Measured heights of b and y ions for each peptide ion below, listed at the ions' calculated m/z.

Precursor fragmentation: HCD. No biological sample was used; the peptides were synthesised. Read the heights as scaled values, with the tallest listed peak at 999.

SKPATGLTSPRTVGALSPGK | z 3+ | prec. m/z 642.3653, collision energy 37
147.113=290 (y1)
157.097=74 (b3^2)
204.134=277 (y2)
216.134=264 (b2)
301.187=999 (y3)
388.219=246 (y4)
422.232=74 (b9^2)
629.362=29 (y7)
635.859=59 (y13^2)
692.401=30 (y14^2)
720.912=78 (y15^2)
771.436=260 (y16^2)
806.954=199 (y17^2)
855.481=311 (y18^2)
1082.632=66 (y11)
1169.664=49 (y12)
1270.711=64 (y13)

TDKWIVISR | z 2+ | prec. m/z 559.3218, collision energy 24
175.119=52 (y1)
217.082=66 (b2)
262.151=97 (y2)
345.177=282 (b3)
375.235=131 (y3)
451.285=695 (y7^2)
474.303=460 (y4)
508.798=125 (y8^2)
531.256=373 (b4)
587.388=794 (y5)
644.340=198 (b5)
743.409=79 (b6)
773.467=999 (y6)
856.493=34 (b7)
901.562=101 (y7)
943.525=12 (b8)

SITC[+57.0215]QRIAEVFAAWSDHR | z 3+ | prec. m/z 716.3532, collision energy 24
175.119=313 (y1)
201.123=212 (b2)
312.178=344 (y2)
350.662=218 (y5^2)
386.180=142 (y6^2)
421.699=197 (y7^2)
495.233=205 (y8^2)
514.237=449 (y4)
530.266=373 (b9^2)
544.767=128 (y9^2)
579.800=501 (b10^2)
653.335=337 (b11^2)
688.853=491 (b12^2)
700.316=999 (y5)
724.372=283 (b13^2)
771.353=672 (y6)
779.400=97 (y13^2)
817.411=222 (b14^2)
842.390=502 (y7)
859.445=160 (b7)
923.444=200 (y15^2)
930.483=249 (b8)
973.968=654 (y16^2)
986.970=151 (b17^2)
989.459=396 (y8)
1059.525=338 (b9)
1158.594=287 (b10)
1447.736=124 (b13)

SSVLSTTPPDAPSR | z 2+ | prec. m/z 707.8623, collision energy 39
175.071=182 (b2)
175.119=658 (y1)
274.140=236 (b3)
359.204=127 (y3)
370.190=172 (y7^2)
430.241=999 (y4)
545.268=78 (y5)
642.321=111 (y6)
739.373=784 (y7)
840.421=205 (y8)
941.469=205 (y9)
1028.501=303 (y10)
1141.585=68 (y11)